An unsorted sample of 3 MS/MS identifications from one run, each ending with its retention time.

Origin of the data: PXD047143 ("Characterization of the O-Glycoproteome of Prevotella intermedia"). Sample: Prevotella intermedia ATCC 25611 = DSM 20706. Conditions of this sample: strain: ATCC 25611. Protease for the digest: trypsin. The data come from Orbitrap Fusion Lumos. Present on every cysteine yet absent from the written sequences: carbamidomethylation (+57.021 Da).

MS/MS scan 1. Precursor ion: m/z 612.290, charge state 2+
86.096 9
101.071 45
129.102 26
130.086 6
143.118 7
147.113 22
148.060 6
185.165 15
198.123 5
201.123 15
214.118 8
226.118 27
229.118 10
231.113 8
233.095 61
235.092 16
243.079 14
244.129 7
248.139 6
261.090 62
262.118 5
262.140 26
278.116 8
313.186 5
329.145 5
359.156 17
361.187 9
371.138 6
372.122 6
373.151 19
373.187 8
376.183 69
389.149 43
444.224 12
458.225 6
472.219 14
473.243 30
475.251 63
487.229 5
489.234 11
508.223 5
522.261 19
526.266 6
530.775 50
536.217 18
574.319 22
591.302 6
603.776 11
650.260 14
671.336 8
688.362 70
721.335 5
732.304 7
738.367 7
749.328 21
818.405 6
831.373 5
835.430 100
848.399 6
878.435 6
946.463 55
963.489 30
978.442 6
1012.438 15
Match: M(diox)PQFNVVNDK
Reliability: 90%
Fragment annotation: 835.43 [y(7)] | 688.36 [y(6)] | 376.18 [y(3)] | 475.25 [y(4)] | 261.09 [b(2)] | 233.10 [a(2)] | 946.46 [y(8)-NH3] | 530.78 [y(9)^2] | 101.07 [Imm-Q] | 389.15 [b(3)] | 963.49 [y(8)] | 473.24 [y(8)-H2O^2] | 226.12 [internal PQ] | 262.14 [y(2)] | 129.10 [y(1)-H2O] | 574.32 [y(5)] | 147.11 [y(1)] | 749.33 [b(6)] | 522.26 [y(9)-NH3^2] | 536.22 [b(4)] | 359.16 [y(3)-NH3] | 650.26 [b(5)] | 243.08 [b(2)-H2O] | 603.78 [p-NH3^2] | 361.19 [internal FNV] | 373.19 [internal PQF] | 214.12 [internal NV] | 671.34 [y(6)-NH3] | 732.30 [b(6)-NH3] | 244.13 [y(2)-H2O] | 130.09 [y(1)-NH3] | 458.23 [y(4)-NH3] | 818.41 [y(7)-NH3] | 372.12 [b(3)-NH3] | 371.14 [b(3)-H2O] | 848.40 [b(7)] | 198.12 [internal PQ-CO] | 508.22 [a(4)] | 262.12 [internal FN] | 721.34 [a(6)] | 313.19 [internal NVV] | 487.23 [internal PQFN] | 329.15 [internal VND] | 831.37 [b(7)-NH3]
Elution time: 31.0 minutes

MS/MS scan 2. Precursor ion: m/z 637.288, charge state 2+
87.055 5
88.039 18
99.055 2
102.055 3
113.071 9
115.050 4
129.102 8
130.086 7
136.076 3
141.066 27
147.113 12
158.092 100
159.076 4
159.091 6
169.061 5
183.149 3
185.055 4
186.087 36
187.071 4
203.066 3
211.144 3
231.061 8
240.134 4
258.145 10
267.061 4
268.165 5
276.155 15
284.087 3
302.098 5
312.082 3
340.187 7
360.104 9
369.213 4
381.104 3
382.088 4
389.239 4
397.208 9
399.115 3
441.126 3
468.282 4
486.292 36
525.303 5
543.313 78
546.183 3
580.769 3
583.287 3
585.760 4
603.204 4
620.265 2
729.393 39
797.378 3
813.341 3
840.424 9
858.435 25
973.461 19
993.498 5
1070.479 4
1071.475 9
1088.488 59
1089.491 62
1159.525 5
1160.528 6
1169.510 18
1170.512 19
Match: NAN(deam)DEWGPLEK
Reliability: 99%
Fragment annotation: 158.09 [a(2)] | 543.31 [y(5)] | 1089.49 [y(9)+i] | 1088.49 [y(9)] | 729.39 [y(6)] | 486.29 [y(4)] | 186.09 [b(2)] | 858.44 [y(7)] | 973.46 [y(8)] | 88.04 [Imm-D] | 276.16 [y(2)] | 147.11 [y(1)] | 258.15 [y(2)-H2O] | 840.42 [y(7)-H2O] | 360.10 [internal N(deam)DE] | 397.21 [internal GPLE] | 231.06 [internal N(deam)D] | 129.10 [y(1)-H2O] | 340.19 [internal PLE] | 130.09 [y(1)-NH3] | 159.09 [Imm-W] | 1160.53 [y(10)+i] | 302.10 [internal AN(deam)D] | 87.06 [a(1)] | 169.06 [b(2)-NH3] | 525.30 [y(5)-H2O] | 268.17 [internal GPL] | 1159.53 [y(10)] | 187.07 [internal AN(deam)] | 468.28 [y(4)-H2O] | 1070.48 [y(9)-H2O] | 159.08 [internal AN(deam)-CO] | 389.24 [y(3)] | 399.12 [b(4)-NH3] | 203.07 [internal N(deam)D-CO] | 546.18 [internal N(deam)DEW] | 183.15 [internal PL-CO] | 102.06 [Imm-E] | 211.14 [internal PL] | 284.09 [b(3)-NH3]
Elution time: 36.4 minutes

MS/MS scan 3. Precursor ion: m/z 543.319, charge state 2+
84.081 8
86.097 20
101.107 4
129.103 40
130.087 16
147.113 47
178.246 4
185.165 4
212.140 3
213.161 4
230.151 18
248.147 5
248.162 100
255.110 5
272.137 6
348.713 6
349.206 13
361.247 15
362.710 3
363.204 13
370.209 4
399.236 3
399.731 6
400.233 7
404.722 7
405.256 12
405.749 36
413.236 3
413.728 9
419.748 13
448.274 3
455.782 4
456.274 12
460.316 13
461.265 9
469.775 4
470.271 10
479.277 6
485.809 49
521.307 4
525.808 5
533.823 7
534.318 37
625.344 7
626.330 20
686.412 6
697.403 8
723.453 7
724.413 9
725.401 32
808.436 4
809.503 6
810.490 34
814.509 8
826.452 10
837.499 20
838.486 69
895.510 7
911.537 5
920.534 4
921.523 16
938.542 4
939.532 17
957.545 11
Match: N(deam)RKPEVITK
Reliability: 99%
Fragment annotation: 248.16 [y(2)] | 838.49 [b(7)] | 485.81 [y(8)^2] | 147.11 [y(1)] | 129.10 [y(1)-H2O] | 534.32 [p-H2O^2] | 810.49 [a(7)] | 725.40 [b(6)] | 626.33 [b(5)] | 86.10 [Imm-L/I] | 230.15 [y(2)-H2O] | 939.53 [b(8)] | 130.09 [y(1)-NH3] | 921.52 [b(8)-H2O] | 361.25 [y(3)] | 419.75 [b(7)^2] | 363.20 [b(6)^2] | 460.32 [y(4)] | 470.27 [b(8)^2] | 461.27 [b(8)-H2O^2] | 814.51 [y(7)] | 84.08 [Imm-K-NH3] | 697.40 [a(6)] | 400.23 [b(3)] | 686.41 [y(6)] | 272.14 [b(2)] | 479.28 [b(4)-H2O] | 255.11 [b(2)-NH3] | 911.54 [a(8)] | 213.16 [internal VI] | 185.17 [internal VI-CO] | 101.11 [Imm-K]
Elution time: 19.0 minutes